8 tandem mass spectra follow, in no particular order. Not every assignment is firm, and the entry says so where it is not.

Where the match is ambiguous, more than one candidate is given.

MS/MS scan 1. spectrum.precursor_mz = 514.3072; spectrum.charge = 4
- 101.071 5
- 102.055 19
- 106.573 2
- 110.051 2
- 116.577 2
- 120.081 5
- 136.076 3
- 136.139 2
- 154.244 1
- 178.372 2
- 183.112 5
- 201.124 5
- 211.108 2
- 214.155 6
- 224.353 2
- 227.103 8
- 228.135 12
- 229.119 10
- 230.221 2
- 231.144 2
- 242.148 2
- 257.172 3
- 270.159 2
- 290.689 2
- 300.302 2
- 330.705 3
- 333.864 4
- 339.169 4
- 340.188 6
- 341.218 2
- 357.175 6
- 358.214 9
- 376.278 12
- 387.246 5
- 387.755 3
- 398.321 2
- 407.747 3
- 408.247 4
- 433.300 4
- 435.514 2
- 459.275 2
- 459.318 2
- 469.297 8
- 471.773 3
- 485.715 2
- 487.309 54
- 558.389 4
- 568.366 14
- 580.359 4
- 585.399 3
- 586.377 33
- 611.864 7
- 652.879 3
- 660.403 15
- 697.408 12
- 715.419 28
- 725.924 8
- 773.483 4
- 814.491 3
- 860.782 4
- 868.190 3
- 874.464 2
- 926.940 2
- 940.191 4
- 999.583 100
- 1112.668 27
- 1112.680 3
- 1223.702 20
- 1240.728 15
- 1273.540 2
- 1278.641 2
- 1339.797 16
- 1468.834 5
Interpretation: EK(tmt)VEVQLPELFHK(tmt)
Conf.: secure, 99%
Other candidates: none
Modifications: a TMT 6/10/11-plex tag on K2 and a TMT 6/10/11-plex tag on K13
Molecular formula: C90[13C]8H158N20[15N]2O25
Precursor mass error: +0.9 ppm
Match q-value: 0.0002
Species: Mus musculus
Ions assigned: 376.278 = y1 | 257.172 = y2²⁺ | 660.403 = y3 | 330.705 = y3²⁺ | 773.483 = y4 | 387.246 = y4²⁺ | 999.583 = y6 | 333.864 = y6³⁺ | 1112.668 = y7 | 1240.728 = y8 | 1339.797 = y9 | 1468.834 = y10 | 487.309 = b2 | 586.377 = b3 | 715.419 = b4 | 358.214 = b4²⁺ | 814.491 = b5 | 407.747 = b5²⁺ | 471.773 = b6²⁺ | 1223.702 = y8-NH3 | 611.864 = y8-H2O²⁺ | 725.924 = y10-H2O²⁺ | 469.297 = b2-H2O | 568.366 = b3-H2O | 697.408 = b4-H2O | 102.055 = a1 | 459.318 = a2 | 201.124 = internal VE-CO | 211.108 = internal VE-H2O | 214.155 = internal QL-CO | 227.103 = internal PE | 228.135 = internal VQ | 229.119 = internal VE | 242.148 = internal QL | 339.169 = internal EVQ-H2O | 340.188 = internal LPE | 341.218 = internal VQL | 357.175 = internal EVQ | 101.071 = imm. Q | 120.081 = imm. F

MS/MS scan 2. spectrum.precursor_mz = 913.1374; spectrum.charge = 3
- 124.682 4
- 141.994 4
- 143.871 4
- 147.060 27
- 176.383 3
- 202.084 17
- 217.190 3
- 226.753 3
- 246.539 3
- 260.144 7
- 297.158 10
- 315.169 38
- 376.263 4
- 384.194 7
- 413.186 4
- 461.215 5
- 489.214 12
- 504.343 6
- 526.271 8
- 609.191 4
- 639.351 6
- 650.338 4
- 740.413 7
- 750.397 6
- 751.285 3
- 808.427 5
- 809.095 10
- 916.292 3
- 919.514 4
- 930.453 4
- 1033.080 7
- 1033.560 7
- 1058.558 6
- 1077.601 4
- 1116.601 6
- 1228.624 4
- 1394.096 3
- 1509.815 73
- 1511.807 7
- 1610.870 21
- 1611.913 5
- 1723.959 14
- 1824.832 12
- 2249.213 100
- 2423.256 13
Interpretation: NSLC(pam)PSGGNILTPLLQQDC(pam)HQK(tmt)
Conf.: probable, 90%
Other candidates: none
Modifications: propionamide on C4, propionamide on C19 and a TMT 6/10/11-plex tag on K22
Molecular formula: C113[13C]4H194N33[15N]O37S2
Precursor mass error: +0.5 ppm
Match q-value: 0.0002
Species: Mus musculus
Ions assigned: 504.343 = y2 | 650.338 = y8²⁺ | 1509.815 = y10 | 1610.870 = y11 | 1723.959 = y12 | 1033.080 = y16²⁺ | 2249.213 = y18 | 2423.256 = y19 | 808.427 = y19³⁺ | 202.084 = b2 | 315.169 = b3 | 489.214 = b4 | 1228.624 = b12 | 1116.601 = y18-NH3²⁺ | 297.158 = b3-H2O

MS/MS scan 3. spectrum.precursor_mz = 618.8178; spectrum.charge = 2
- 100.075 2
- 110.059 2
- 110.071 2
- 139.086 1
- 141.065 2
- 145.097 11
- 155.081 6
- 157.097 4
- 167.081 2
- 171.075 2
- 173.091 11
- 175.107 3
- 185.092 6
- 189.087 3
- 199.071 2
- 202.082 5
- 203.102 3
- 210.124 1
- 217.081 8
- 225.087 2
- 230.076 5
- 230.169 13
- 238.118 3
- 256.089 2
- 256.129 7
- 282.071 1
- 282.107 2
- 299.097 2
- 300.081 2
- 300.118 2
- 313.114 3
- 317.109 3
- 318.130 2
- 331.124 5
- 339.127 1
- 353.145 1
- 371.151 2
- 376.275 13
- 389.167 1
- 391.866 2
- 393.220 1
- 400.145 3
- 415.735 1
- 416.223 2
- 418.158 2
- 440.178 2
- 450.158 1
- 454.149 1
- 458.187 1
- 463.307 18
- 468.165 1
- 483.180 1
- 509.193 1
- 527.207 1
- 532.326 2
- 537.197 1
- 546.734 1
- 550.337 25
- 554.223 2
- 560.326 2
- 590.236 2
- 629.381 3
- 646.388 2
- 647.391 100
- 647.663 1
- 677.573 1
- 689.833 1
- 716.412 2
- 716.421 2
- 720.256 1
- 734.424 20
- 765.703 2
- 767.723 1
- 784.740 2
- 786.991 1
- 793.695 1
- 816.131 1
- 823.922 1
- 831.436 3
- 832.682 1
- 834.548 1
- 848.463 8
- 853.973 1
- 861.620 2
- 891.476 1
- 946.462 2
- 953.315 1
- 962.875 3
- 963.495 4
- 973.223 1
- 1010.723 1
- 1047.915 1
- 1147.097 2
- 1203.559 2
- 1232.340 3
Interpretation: ATTDNSPSSK(tmt)
Conf.: secure, 99%
Other candidates: none
Modifications: a TMT 6/10/11-plex tag on K10
Molecular formula: C47[13C]4H86N13[15N]O21
Precursor mass error: +1.1 ppm
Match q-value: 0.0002
Species: Mus musculus
Ions assigned: 376.275 = y1 | 463.307 = y2 | 550.337 = y3 | 647.391 = y4 | 734.424 = y5 | 848.463 = y6 | 963.495 = y7 | 173.091 = b2 | 389.167 = b4 | 590.236 = b6 | 532.326 = y3-H2O | 629.381 = y4-H2O | 716.412 = y5-H2O | 831.436 = y6-NH3 | 415.735 = y6-H2O²⁺ | 416.223 = y6-NH3²⁺ | 946.462 = y7-NH3 | 155.081 = b2-H2O | 256.129 = b3-H2O | 371.151 = b4-H2O | 145.097 = a2 | 157.097 = internal SP-CO | 167.081 = internal SP-H2O | 175.107 = internal TT-CO | 185.092 = internal SP | 189.087 = internal TD-CO | 199.071 = internal TD-H2O | 202.082 = internal NS | 203.102 = internal TT | 217.081 = internal TD | 230.076 = internal DN | 299.097 = internal DNS-H2O | 300.118 = internal TTD-H2O | 313.114 = internal TDN-H2O | 317.109 = internal DNS | 318.130 = internal TTD | 331.124 = internal TDN | 418.158 = internal TDNS | 230.169 = cleaved tag

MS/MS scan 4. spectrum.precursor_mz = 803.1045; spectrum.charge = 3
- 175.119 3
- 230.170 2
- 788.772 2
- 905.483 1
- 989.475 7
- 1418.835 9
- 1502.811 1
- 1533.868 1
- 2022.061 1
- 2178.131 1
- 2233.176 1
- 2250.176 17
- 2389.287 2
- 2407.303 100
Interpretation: (tmt)-GVSSGQEN(deam)GK(tmt)VWSVASTVR
Conf.: probable, 90%
Other candidates: none
Modifications: a TMT 6/10/11-plex tag on the N-terminus, deamidation on N8 and a TMT 6/10/11-plex tag on K10
Molecular formula: C98[13C]8H173N27[15N]2O34
Precursor mass error: +0.3 ppm
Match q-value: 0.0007
Species: Mus musculus
Ions assigned: 175.119 = y1 | 905.483 = y8 | 1418.835 = y11 | 1533.868 = y12 | 2022.061 = y17 | 989.475 = b8 | 1502.811 = b11 | 2233.176 = b18 | 2407.303 = precursor | 230.170 = cleaved tag

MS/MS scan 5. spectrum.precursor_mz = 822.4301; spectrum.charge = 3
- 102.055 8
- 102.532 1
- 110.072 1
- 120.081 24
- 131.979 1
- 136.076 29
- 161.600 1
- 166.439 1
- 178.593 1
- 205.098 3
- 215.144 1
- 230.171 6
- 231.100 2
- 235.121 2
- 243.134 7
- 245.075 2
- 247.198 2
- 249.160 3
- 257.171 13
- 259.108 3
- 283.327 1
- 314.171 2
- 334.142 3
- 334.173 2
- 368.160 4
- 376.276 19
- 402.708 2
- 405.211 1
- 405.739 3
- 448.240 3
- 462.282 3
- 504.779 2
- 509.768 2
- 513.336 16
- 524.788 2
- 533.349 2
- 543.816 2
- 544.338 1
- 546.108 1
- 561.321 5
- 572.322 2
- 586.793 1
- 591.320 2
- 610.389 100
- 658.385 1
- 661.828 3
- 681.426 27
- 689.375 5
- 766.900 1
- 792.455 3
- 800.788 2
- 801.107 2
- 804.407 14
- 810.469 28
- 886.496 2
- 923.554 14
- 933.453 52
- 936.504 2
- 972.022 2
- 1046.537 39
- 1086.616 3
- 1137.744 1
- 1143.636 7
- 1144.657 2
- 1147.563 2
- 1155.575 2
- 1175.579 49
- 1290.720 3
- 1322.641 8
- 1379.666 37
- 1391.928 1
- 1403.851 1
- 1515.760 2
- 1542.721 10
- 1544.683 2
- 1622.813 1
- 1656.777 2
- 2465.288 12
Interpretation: (tmt)-W(diox)IQDEIEFGYIEAPHK(tmt)
Conf.: probable, 90%
Other candidates: none
Modifications: a TMT 6/10/11-plex tag on the N-terminus, dioxidation on W1 and a TMT 6/10/11-plex tag on K16
Molecular formula: C109[13C]8H171N23[15N]2O33
Precursor mass error: +0.2 ppm
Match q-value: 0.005
Species: Mus musculus
Ions assigned: 376.276 = y1 | 513.336 = y2 | 257.171 = y2²⁺ | 610.389 = y3 | 681.426 = y4 | 810.469 = y5 | 405.739 = y5²⁺ | 923.554 = y6 | 462.282 = y6²⁺ | 1086.616 = y7 | 543.816 = y7²⁺ | 1143.636 = y8 | 572.322 = y8²⁺ | 448.240 = b1 | 561.321 = b2 | 689.375 = b3 | 804.407 = b4 | 933.453 = b5 | 1046.537 = b6 | 1175.579 = b7 | 1322.641 = b8 | 1379.666 = b9 | 1542.721 = b10 | 792.455 = y5-H2O | 2465.288 = precursor | 205.098 = internal FG | 235.121 = internal PH | 243.134 = internal EI | 245.075 = internal DE | 314.171 = internal IEA | 334.142 = internal EFG | 368.160 = internal FGY | 102.055 = imm. E | 110.072 = imm. H | 120.081 = imm. F | 136.076 = imm. Y | 230.171 = cleaved tag

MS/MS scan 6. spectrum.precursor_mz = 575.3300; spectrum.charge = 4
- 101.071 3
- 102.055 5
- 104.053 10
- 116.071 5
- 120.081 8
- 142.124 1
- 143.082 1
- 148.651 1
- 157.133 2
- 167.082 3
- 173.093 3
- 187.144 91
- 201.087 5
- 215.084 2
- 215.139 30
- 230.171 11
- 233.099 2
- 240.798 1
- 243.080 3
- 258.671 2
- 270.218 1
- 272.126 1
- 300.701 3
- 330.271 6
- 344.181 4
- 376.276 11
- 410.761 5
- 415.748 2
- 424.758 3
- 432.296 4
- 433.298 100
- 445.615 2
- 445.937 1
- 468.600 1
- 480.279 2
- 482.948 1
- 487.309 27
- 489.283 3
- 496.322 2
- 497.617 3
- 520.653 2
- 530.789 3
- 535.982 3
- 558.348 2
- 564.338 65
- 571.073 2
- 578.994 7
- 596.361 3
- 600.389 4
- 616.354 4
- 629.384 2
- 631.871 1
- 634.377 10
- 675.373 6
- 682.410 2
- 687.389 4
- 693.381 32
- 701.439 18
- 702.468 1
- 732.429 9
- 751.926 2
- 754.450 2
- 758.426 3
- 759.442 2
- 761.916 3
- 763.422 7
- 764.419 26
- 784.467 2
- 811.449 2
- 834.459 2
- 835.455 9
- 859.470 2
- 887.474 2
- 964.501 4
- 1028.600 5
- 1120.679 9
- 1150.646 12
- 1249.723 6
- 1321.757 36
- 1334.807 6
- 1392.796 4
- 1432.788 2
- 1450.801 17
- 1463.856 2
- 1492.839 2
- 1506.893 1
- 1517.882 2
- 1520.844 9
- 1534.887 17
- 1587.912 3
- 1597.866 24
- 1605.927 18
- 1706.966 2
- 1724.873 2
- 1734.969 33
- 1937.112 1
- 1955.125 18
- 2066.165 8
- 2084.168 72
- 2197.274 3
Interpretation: TIEK(tmt)FEK(tmt)EAAEMGK(tmt)
Conf.: secure, 99%
Other candidates: none
Modifications: a TMT 6/10/11-plex tag on K4, a TMT 6/10/11-plex tag on K7 and a TMT 6/10/11-plex tag on K14
Molecular formula: C94[13C]12H175N20[15N]3O30S
Precursor mass error: -0.0 ppm
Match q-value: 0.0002
Ions assigned: 376.276 = y1 | 433.298 = y2 | 564.338 = y3 | 693.381 = y4 | 764.419 = y5 | 835.455 = y6 | 964.501 = y7 | 1321.757 = y8 | 1450.801 = y9 | 1597.866 = y10 | 1955.125 = y11 | 2084.168 = y12 | 215.139 = b2 | 344.181 = b3 | 701.439 = b4 | 424.758 = b5²⁺ | 489.283 = b6²⁺ | 1334.807 = b7 | 1463.856 = b8 | 732.429 = b8²⁺ | 1534.887 = b9 | 1605.927 = b10 | 535.982 = b10³⁺ | 1734.969 = b11 | 578.994 = b11³⁺ | 675.373 = y4-H2O | 1432.788 = y9-H2O | 1937.112 = y11-H2O | 2066.165 = y12-H2O | 415.748 = b5-H2O²⁺ | 480.279 = b6-H2O²⁺ | 759.442 = b9-NH3²⁺ | 1587.912 = b10-H2O | 859.470 = b11-NH3²⁺ | 187.144 = a2 | 1506.893 = a9 | 1706.966 = a11 | 571.073 = precursor-NH3⁴⁺ | 143.082 = internal AA | 173.093 = internal EA-CO | 201.087 = internal EA | 272.126 = internal EAA | 487.309 = internal EK(tmt) | 558.348 = internal K(tmt)EA | 600.389 = internal IEK(tmt) | 616.354 = internal EK(tmt)E | 629.384 = internal K(tmt)EAA | 634.377 = internal EK(tmt)F | 687.389 = internal EK(tmt)EA | 763.422 = internal EK(tmt)FE | 102.055 = imm. E | 104.053 = imm. M | 120.081 = imm. F | 230.171 = cleaved tag

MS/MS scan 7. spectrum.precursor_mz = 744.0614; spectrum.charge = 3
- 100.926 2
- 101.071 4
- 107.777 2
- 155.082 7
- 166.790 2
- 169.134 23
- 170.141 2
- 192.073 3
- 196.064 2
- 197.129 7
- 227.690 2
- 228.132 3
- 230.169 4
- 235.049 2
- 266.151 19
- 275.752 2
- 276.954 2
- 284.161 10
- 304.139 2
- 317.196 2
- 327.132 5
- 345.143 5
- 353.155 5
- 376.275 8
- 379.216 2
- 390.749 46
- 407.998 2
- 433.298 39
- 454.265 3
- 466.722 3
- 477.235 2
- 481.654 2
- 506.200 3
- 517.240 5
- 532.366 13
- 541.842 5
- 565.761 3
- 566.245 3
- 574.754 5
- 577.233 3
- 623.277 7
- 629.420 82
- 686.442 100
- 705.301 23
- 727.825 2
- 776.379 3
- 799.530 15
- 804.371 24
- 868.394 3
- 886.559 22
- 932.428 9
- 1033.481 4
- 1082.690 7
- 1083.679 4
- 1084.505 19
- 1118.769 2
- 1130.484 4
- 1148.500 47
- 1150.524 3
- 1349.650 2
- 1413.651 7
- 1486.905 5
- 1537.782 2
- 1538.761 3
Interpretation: RM(ox)SDAQVQTDPVSIGPVGK(tmt)
Conf.: secure, 99%
Other candidates: none
Modifications: oxidation on M2 and a TMT 6/10/11-plex tag on K19
Molecular formula: C91[13C]4H161N26[15N]O32S
Precursor mass error: -0.1 ppm
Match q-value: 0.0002
Species: Mus musculus
Ions assigned: 376.275 = y1 | 433.298 = y2 | 532.366 = y3 | 629.420 = y4 | 686.442 = y5 | 799.530 = y6 | 886.559 = y7 | 1082.690 = y9 | 541.842 = y9²⁺ | 304.139 = b2 | 506.200 = b4 | 577.233 = b5 | 705.301 = b6 | 353.155 = b6²⁺ | 804.371 = b7 | 932.428 = b8 | 466.722 = b8²⁺ | 1033.481 = b9 | 517.240 = b9²⁺ | 1148.500 = b10 | 574.754 = b10²⁺ | 623.277 = b11²⁺ | 1084.505 = b10-CH4SO | 1130.484 = b10-H2O | 566.245 = b10-NH3²⁺ | 1413.651 = b13-H2O | 776.379 = a7 | 155.082 = internal GP | 169.134 = internal PV-CO | 197.129 = internal PV | 266.151 = internal PVS-H2O | 284.161 = internal PVS | 327.132 = internal QTD-H2O | 345.143 = internal QTD | 454.265 = internal PVSIG | 101.071 = imm. Q | 230.169 = cleaved tag

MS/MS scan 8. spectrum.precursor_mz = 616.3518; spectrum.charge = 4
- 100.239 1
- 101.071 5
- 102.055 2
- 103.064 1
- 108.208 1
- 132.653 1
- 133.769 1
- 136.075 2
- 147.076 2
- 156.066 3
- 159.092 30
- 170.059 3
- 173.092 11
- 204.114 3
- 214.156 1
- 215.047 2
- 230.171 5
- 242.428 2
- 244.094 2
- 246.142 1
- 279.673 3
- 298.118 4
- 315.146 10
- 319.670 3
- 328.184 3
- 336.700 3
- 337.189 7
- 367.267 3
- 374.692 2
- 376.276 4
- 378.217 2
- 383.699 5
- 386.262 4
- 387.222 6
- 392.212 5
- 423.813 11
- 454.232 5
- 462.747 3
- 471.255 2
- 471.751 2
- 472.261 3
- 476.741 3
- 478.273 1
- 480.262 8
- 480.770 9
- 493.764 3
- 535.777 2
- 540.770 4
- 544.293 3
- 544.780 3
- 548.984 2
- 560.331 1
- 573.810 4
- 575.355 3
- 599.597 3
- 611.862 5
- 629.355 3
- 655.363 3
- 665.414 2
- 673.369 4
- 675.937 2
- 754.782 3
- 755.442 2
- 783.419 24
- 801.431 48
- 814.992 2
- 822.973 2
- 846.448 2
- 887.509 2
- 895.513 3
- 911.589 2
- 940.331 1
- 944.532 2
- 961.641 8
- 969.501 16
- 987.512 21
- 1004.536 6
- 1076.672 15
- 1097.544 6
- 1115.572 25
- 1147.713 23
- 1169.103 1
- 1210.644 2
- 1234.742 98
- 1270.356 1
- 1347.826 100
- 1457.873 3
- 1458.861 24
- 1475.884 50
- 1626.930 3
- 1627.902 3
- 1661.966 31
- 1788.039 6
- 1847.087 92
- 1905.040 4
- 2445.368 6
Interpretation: (tmt)-EK(lac)NQWQLSADDLK(tmt)K(tmt)
Conf.: favoured, 70%
Other candidates: none
Ions assigned: 376.276 = y1 | 367.267 = y2²⁺ | 423.813 = y3²⁺ | 961.641 = y4 | 1076.672 = y5 | 1147.713 = y6 | 1234.742 = y7 | 1347.826 = y8 | 1475.884 = y9 | 1661.966 = y10 | 895.513 = y11²⁺ | 673.369 = b3 | 337.189 = b3²⁺ | 801.431 = b4 | 987.512 = b5 | 1115.572 = b6 | 665.414 = y8-H2O²⁺ | 1457.873 = y9-H2O | 1458.861 = y9-NH3 | 822.973 = y10-NH3²⁺ | 655.363 = b3-H2O | 328.184 = b3-H2O²⁺ | 783.419 = b4-H2O | 392.212 = b4-H2O²⁺ | 969.501 = b5-H2O | 1210.644 = b7-H2O | 315.146 = internal QW | 101.071 = imm. Q | 102.055 = imm. E | 159.092 = imm. W | 230.171 = cleaved tag

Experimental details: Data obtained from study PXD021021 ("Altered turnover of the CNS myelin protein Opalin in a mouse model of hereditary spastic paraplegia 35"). Organism(s): Mus musculus. The digestion used trypsin. Spectra were acquired on LTQ Orbitrap Velos. Multiply charged fragments may be listed at their singly charged m/z, since the data were charge-deconvoluted.